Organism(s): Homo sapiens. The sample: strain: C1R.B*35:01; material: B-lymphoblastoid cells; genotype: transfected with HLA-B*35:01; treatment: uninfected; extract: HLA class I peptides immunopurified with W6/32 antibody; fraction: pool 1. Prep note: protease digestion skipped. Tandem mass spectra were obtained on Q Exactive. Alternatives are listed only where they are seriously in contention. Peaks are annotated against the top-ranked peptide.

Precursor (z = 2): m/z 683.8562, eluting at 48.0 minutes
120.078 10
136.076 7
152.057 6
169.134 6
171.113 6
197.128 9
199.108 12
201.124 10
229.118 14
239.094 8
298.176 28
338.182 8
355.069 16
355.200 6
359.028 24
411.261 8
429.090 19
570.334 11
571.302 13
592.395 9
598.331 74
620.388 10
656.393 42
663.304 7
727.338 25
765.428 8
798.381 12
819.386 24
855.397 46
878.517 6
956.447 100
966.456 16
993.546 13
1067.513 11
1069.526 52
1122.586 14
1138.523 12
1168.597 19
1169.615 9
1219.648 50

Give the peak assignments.
y6 at 765.428, y7 +I at 878.517, y8 +D at 993.546, y9 +E at 1122.586, y10 +P at 1219.648, b10-NH3 at 1168.597, immonium Y at 136.076

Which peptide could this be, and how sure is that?
1. FPEDIKIRDAY (99%)

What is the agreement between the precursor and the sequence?
The deviation from the calculated m/z of 683.8537 is +3.6 ppm.

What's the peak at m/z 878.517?
The peak at m/z 878.517 is assigned to y7, which represents the last 7 residues (IKIRDAY), charge 1+.

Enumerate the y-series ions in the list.
y6, y7, y8, y9 and y10.